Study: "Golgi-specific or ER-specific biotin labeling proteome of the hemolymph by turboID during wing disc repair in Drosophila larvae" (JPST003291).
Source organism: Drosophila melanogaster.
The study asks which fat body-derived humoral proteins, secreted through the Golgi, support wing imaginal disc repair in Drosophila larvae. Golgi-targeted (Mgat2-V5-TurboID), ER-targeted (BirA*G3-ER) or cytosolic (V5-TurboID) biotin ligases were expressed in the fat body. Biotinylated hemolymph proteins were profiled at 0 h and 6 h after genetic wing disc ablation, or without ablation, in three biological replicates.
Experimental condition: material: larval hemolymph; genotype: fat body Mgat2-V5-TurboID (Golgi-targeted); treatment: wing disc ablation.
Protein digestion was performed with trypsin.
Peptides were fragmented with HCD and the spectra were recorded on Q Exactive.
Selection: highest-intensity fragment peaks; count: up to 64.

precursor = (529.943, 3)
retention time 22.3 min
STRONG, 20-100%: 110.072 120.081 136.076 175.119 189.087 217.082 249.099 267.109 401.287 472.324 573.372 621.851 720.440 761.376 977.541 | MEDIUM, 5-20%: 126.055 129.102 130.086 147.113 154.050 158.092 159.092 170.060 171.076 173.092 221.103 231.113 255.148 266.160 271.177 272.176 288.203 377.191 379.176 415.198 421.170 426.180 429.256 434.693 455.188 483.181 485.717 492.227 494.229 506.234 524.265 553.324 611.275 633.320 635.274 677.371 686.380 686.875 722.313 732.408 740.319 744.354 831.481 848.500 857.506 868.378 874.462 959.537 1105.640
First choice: SEEHKEQFTALLR
Confidence in the match: 99%
Modifications: none; Elemental formula: C69H110N20O23; Calculated mass: 1586.8053 Da; Explained intensity: 70%; Backbone bonds with an ion: 11 of 12; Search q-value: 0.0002; Source protein: Imaginal disk growth factor 6 (Idgf6, Q23997); Species: Drosophila melanogaster; Measured neutral mass: 1586.807 Da
Assignments: 110.072 is immonium H, 120.081 is immonium F, 158.092 is y1-17, 173.092 is internal TA, 175.119 is y1, 189.087 is a2, 217.082 is b2, 249.099 is internal EH-18, 266.160 is internal HK, 267.109 is internal EH, 271.177 is y2-17, 288.203 is y2, 401.287 is y3, 426.180 is b7-17^2, 434.693 is b7^2, 455.188 is a4, 472.324 is y4, 483.181 is b4, 524.265 is parent-17^3, 553.324 is y9^2, 573.372 is y5, 611.275 is b5, 621.851 is y10^2, 677.371 is y11-18^2, 686.380 is y11^2, 720.440 is y6, 722.313 is b6-18, 740.319 is b6, 848.500 is y7, 868.378 is b7, 959.537 is y8-18, 977.541 is y8, 1105.640 is y9